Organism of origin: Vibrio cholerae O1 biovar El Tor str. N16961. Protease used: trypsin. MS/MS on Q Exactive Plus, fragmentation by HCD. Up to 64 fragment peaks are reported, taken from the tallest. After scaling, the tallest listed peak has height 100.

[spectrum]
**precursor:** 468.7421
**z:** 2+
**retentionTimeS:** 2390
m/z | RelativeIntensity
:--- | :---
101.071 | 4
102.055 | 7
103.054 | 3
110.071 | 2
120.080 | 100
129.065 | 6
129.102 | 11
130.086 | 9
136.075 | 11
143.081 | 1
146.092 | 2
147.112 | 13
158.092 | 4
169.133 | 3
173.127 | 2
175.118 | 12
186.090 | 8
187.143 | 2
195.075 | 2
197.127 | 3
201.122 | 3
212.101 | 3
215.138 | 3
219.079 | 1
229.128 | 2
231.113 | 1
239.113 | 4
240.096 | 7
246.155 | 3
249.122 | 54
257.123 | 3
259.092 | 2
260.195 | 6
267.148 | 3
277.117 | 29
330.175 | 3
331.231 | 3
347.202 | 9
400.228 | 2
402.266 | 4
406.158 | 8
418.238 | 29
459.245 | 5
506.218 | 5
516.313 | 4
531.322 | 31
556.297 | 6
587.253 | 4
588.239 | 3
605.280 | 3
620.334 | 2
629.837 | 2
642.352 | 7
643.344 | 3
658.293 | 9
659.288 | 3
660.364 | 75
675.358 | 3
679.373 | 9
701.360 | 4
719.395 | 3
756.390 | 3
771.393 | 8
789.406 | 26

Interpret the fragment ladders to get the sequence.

A neutral mass of 935.470 Da follows from the precursor at m/z 468.7421 with charge 2+.

From a start of water plus a proton (19.018), the y ions read from the C-terminal end:
y1 175.118: +156.100 = R
y2 246.155: +71.037 = A
y3 347.202: +101.047 = T
y4 418.238: +71.036 = A
y5 531.322: +113.084 = L/I
y6 660.364: +129.042 = E
y7 789.406: +129.042 = E
Spacing between the final y ion and MH+: 147.07 = F

For the b series, read from the N-terminus and start from a proton (1.007):
b2 277.117: +276.110 = maybe E + F; order not shown
b3 406.158: +129.041 = E

Matched peptide: FEELATAR. Calculated mass: 935.471 Da. These steps cannot tell L from I.

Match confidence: 0.99
What each peak is: 175.118 y1 +R | 246.155 y2 +A | 347.202 y3 +T | 418.238 y4 +A | 531.322 y5 +L | 660.364 y6 +E | 789.406 y7 +E | 277.117 b2 +FE | 406.158 b3 +E | 158.092 y1-NH3 | 229.128 y2-NH3 | 330.175 y3-NH3 | 400.228 y4-H2O | 642.352 y6-H2O | 643.344 y6-NH3 | 771.393 y7-H2O | 249.122 a2 | 259.092 EE internal | 102.055 imm E | 120.080 imm F